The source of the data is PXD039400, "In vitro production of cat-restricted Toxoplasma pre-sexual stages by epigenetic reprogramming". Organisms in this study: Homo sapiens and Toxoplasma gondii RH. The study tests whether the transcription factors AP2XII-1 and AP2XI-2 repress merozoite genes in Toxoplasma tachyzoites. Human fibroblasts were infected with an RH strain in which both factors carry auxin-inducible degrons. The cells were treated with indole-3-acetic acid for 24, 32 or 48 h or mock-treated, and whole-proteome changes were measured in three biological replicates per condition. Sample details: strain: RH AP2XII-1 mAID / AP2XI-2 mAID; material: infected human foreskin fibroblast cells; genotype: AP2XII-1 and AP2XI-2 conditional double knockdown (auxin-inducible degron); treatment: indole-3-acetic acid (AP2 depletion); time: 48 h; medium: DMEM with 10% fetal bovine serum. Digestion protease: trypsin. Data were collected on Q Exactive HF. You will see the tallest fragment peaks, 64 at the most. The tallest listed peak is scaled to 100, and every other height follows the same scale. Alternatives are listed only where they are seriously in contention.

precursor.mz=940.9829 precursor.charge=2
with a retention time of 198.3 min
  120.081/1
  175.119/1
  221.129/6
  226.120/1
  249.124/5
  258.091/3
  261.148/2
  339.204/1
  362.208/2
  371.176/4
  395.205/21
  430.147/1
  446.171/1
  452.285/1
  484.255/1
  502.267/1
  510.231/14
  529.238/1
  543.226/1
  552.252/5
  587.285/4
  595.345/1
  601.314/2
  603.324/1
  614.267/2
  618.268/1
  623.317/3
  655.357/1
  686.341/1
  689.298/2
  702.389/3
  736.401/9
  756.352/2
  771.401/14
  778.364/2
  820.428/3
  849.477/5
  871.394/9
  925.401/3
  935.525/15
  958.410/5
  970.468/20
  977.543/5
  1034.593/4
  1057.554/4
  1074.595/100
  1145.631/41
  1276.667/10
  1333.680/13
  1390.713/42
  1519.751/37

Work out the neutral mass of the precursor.
M = (m/z − 1.00728) × 2 = 1879.951 Da.

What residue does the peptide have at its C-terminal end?
R = arginine.

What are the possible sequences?
TFIEGGMAPQILIN[+0.9840]GYR
Confidence: confident, 99%

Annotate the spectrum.
F immonium (120.08) | y(1) (175.12) | a(2) (221.13) | int(PQ) (226.12) | b(2) (249.12) | int(PQI) (339.20) | b(3) (362.21) | y(3) (395.21) | int(PQIL) (452.29) | y(4) (510.23) | b(6)-18 (587.29) | y(5) (623.32) | y(6) (736.40) | y(7) (849.48) | y(8) (977.54) | y(9) (1074.60) | y(10) (1145.63) | y(11) (1276.67) | y(13) (1390.71) | y(14) (1519.75)